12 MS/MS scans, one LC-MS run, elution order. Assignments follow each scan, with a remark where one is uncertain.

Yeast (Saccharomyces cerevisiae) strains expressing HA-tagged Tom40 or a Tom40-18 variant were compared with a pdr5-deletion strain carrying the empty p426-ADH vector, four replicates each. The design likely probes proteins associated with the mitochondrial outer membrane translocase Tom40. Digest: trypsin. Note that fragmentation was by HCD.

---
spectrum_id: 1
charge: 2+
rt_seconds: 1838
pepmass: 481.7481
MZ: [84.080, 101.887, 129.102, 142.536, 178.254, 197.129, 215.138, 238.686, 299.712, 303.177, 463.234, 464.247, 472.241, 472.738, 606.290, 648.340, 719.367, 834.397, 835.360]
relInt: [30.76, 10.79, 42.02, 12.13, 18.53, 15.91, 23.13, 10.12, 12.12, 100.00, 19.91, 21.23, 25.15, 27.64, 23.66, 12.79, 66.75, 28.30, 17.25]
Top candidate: KDLSTN(+0.98)QR (confidence 0.98)
Formula: C38H67N13O16
Residues whose order the peaks leave open: S4-N6, Q7-R8
Ions assigned: 84.08 imm(K-NH3), 303.18 y2, 472.74 precursor-H2O++, 606.29 y5, 719.37 y6, 834.40 y7

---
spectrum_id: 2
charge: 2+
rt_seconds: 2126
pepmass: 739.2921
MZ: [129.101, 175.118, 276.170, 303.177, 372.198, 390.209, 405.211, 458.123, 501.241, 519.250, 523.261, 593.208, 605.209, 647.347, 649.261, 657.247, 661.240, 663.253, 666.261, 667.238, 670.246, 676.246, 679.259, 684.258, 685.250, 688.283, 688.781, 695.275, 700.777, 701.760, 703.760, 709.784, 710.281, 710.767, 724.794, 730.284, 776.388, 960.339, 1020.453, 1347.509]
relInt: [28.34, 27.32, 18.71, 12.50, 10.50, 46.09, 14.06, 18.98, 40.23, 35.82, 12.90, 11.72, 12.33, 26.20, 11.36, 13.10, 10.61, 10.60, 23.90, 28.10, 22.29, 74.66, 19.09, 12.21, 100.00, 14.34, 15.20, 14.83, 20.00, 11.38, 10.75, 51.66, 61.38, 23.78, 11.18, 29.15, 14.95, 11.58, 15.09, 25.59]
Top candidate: FKEEDEKESQR and an iron(III) ion in place of three protons (+52.911 Da), position not fixed by the fragments (confidence 0.90)
Ions assigned: 175.12 y1, 276.17 b2, 303.18 y2, 372.20 y3-H2O, 390.21 y3, 458.12 b3, 501.24 y4-H2O, 519.25 y4, 647.35 y5, 657.25 y10-NH3++, 730.28 precursor-H2O++, 776.39 y6, 1020.45 y8

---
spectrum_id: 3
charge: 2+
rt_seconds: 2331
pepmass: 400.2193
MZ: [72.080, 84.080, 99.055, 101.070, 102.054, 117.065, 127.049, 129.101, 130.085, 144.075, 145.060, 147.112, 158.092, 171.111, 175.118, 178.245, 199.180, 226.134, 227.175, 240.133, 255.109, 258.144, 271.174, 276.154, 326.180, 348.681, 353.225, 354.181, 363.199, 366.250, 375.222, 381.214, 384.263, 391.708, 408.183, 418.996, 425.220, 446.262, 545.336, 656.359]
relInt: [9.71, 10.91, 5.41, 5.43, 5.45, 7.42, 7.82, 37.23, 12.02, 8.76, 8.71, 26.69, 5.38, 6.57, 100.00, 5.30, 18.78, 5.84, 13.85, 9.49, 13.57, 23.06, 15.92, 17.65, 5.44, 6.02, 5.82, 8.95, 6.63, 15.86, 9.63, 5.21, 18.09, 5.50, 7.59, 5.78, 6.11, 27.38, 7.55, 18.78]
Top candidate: GS(-18.01)QVAVEK (confidence 0.85)
Formula: C34H58N10O12
Residues whose order the peaks leave open: G1-S2
Ions assigned: 72.08 imm(V), 84.08 imm(K-NH3), 99.06 a2, 101.07 imm(Q), 102.05 imm(E), 127.05 b2, 129.10 y1-H2O, 130.09 y1-NH3, 147.11 y1, 255.11 b3, 258.14 y2-H2O, 276.15 y2, 326.18 a4, 354.18 b4, 363.20 y7-NH3++, 375.22 y3, 391.71 precursor-NH3++, 408.18 b5-NH3, 425.22 b5, 446.26 y4, 545.34 y5, 656.36 y6-NH3

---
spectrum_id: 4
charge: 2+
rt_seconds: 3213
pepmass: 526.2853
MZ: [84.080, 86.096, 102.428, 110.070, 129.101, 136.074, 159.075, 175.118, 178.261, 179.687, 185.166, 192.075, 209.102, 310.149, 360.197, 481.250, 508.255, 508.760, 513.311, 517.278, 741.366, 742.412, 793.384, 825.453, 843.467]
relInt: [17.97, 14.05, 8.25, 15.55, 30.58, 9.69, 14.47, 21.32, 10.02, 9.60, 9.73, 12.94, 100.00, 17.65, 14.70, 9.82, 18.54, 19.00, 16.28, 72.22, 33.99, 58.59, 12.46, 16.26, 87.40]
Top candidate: AHTGATPIAGR (confidence 0.85)
Formula: C44H74N16O14
Cleavage: one end was not made by the enzyme
Residues whose order the peaks leave open: A1-H2, G4-T6, P7-G10
Ions assigned: 86.10 imm(L/I), 110.07 imm(H), 159.08 int(TG), 175.12 y1, 209.10 b2, 310.15 b3, 513.31 y5, 517.28 precursor-H2O++, 742.41 y8, 825.45 y9-H2O, 843.47 y9

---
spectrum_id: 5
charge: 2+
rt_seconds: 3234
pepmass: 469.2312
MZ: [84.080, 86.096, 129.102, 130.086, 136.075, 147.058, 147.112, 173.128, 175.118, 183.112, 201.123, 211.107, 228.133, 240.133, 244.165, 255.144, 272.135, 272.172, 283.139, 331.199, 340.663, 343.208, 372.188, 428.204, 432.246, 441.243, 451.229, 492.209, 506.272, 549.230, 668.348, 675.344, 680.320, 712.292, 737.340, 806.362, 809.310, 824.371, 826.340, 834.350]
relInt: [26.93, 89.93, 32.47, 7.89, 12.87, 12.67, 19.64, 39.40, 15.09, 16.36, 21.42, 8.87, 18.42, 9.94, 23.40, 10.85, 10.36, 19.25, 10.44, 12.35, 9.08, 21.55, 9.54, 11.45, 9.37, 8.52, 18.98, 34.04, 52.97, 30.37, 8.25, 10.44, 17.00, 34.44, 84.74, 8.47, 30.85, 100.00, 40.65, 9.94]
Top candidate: LSGC[+71.0371]YAPR (confidence 0.90)
Ions assigned: 86.10 imm(L/I), 136.08 imm(Y), 173.13 a2, 175.12 y1, 183.11 b2-H2O, 201.12 b2, 240.13 b3-H2O, 255.14 y2-NH3, 272.17 y2, 340.66 y5++, 343.21 y3, 506.27 y4, 680.32 y5, 737.34 y6, 806.36 y7-H2O, 824.37 y7

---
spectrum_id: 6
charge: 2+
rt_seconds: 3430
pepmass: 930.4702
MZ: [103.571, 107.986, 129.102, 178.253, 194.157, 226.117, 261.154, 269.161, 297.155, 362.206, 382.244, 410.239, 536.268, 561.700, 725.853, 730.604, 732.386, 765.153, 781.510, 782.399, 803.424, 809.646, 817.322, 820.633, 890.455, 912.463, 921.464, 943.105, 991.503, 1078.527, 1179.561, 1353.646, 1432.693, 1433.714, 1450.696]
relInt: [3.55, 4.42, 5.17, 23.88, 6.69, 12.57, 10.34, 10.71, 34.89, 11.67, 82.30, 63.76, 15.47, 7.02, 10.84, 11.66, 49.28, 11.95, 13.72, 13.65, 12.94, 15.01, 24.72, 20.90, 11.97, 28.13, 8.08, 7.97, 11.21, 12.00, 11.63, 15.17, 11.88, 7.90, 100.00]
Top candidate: KN(-17.03)ALPSSTSTSAPVSSTNK (confidence 0.70)
Ions assigned: 129.10 y1-H2O, 226.12 b2, 261.15 y2, 269.16 a3, 297.16 b3, 362.21 y3, 382.24 a4, 410.24 b4, 536.27 y5, 725.85 y15++, 732.39 y7, 782.40 b8, 803.42 y8, 890.46 y9, 921.46 precursor-H2O++, 991.50 y10, 1078.53 y11, 1353.65 y14, 1432.69 y15-H2O, 1450.70 y15

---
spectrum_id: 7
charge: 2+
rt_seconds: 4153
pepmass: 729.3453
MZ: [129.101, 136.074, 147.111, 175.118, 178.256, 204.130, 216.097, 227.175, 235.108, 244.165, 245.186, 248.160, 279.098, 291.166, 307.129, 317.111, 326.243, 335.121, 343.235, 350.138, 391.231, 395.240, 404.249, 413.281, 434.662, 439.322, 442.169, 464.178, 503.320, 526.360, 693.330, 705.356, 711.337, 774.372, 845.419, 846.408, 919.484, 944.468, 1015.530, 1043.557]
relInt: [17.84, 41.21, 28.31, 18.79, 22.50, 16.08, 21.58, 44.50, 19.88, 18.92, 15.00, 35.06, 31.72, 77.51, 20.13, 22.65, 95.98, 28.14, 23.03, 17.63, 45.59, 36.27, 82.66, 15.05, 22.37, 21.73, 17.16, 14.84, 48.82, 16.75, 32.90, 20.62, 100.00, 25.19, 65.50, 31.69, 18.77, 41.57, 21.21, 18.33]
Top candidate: YDYAVAEQC[+71.0371]PVK as its M+1 isotope (confidence 0.85)
Ions assigned: 129.10 y1-H2O, 136.07 imm(Y), 147.11 y1, 279.10 b2, 343.24 y3, 350.14 int(DYA), 442.17 b3, 774.37 y6, 845.42 y7, 944.47 y8, 1015.53 y9

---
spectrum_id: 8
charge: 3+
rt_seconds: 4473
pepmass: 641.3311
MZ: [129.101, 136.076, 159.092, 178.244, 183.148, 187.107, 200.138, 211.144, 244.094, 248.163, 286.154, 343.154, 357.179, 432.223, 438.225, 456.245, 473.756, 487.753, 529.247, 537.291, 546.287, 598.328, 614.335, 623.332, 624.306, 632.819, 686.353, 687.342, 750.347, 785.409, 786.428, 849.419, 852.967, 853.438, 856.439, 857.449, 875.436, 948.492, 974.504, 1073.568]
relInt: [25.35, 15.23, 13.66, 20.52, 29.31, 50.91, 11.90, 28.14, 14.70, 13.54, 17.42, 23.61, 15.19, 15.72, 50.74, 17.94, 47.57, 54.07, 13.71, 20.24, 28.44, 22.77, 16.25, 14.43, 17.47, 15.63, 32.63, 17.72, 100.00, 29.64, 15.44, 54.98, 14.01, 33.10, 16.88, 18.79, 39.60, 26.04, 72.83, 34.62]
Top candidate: PLVGGHEGAGVVVGM(+15.99)GENVK (confidence 0.90)
Formula: C82H136N24O27S
Cleavage: one end was not made by the enzyme
Residues whose order the peaks leave open: P1-L2, V3-G10, G14-M15, G16-K20
Ions assigned: 129.10 y1-H2O, 183.15 a2, 211.14 b2, 244.09 int(EN), 438.23 b10++, 487.75 b11++, 537.29 b12++, 546.29 y5, 750.35 y7, 849.42 y8, 856.44 y18++, 875.44 b10, 948.49 y9, 974.50 b11, 1073.57 b12

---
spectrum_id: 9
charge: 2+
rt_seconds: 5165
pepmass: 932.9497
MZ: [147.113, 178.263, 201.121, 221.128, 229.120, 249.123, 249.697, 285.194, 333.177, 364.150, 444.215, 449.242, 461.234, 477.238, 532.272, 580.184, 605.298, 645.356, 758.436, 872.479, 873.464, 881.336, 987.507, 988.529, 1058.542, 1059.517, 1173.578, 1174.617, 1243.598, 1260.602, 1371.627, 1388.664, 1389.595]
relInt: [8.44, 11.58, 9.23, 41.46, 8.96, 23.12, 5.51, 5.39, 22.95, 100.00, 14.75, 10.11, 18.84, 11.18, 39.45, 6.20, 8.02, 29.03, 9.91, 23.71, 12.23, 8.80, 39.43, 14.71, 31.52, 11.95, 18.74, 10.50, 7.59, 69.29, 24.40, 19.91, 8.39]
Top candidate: TFDLQSDAN(+0.98)NILAQGEK (confidence 0.50); alternatively TFDLQSDANN(+0.98)ILAQGEK (confidence 0.50)
Ions assigned (best match): 147.11 y1, 201.12 int(DL-CO), 221.13 a2, 229.12 int(DL), 249.12 b2, 333.18 y3, 364.15 b3, 444.22 y4-NH3, 449.24 a4, 461.23 y4, 477.24 b4, 532.27 y5, 605.30 b5, 645.36 y6, 758.44 y7, 872.48 y8, 987.51 y9, 1058.54 y10, 1173.58 y11, 1260.60 y12, 1371.63 y13-NH3, 1388.66 y13

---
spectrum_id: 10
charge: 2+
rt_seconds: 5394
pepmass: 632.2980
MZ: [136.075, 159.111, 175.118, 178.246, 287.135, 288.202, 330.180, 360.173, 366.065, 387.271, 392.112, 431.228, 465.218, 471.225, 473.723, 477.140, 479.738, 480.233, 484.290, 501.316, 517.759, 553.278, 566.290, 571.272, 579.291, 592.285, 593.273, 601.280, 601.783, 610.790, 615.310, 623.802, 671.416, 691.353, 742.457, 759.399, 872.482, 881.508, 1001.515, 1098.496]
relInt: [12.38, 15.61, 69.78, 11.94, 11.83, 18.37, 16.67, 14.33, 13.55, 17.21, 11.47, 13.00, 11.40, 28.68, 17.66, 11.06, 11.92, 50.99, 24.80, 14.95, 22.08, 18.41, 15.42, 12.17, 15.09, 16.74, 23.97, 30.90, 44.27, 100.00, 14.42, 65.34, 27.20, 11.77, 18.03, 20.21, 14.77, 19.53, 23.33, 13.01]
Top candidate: DM(+15.99)ELDENLLR (confidence 0.99)
Formula: C51H86N14O21S
Cleavage: one end was not made by the enzyme
Residues whose order the peaks leave open: D1-M2, D5-L8
Ions assigned: 175.12 y1, 288.20 y2, 392.11 b3, 759.40 y6, 872.48 y7, 1001.52 y8

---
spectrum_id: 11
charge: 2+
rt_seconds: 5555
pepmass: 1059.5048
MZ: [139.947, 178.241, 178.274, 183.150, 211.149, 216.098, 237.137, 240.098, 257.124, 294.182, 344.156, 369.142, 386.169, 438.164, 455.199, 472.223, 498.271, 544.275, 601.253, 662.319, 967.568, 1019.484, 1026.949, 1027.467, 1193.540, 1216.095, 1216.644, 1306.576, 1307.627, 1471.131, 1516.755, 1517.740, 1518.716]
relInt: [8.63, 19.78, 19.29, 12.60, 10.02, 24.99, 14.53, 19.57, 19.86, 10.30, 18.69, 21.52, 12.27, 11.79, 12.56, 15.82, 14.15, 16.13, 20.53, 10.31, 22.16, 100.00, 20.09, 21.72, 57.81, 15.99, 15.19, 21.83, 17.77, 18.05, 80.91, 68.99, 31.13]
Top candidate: SQQQEPLLC[+71.0371]PSYQSYFK as its M+1 isotope (confidence 0.90)
Ions assigned: 216.10 b2, 257.12 int(QQ), 294.18 y2, 344.16 b3, 386.17 int(QQE), 472.22 b4, 498.27 int(PLLC[+71.0371]), 544.28 y4, 601.25 b5, 1019.48 y8, 1193.54 y9, 1516.76 y12

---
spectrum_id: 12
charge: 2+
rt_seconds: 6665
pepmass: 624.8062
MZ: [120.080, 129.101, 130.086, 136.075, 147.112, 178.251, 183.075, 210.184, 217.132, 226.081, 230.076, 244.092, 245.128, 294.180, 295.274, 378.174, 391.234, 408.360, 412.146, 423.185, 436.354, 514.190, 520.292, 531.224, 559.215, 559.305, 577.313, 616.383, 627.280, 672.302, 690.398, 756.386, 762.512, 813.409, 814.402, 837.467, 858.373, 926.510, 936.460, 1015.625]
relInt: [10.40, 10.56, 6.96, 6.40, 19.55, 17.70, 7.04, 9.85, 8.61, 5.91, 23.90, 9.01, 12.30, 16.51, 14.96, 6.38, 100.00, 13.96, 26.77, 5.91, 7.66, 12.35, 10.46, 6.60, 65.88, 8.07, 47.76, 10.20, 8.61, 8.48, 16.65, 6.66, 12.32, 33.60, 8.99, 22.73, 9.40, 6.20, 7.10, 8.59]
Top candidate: EANN(-17.03)FLWPFK (confidence 0.40); alternatively EAN(-17.03)NFLWPFK (confidence 0.35)
Ions assigned (best match): 120.08 imm(F), 129.10 y1-H2O, 130.09 y1-NH3, 147.11 y1, 183.08 b2-H2O, 217.13 int(PF-CO), 245.13 int(PF), 294.18 y2, 391.23 y3, 412.15 b4, 531.22 a5, 559.22 b5, 559.31 y4-H2O, 577.31 y4, 672.30 b6, 690.40 y5, 837.47 y6, 858.37 b7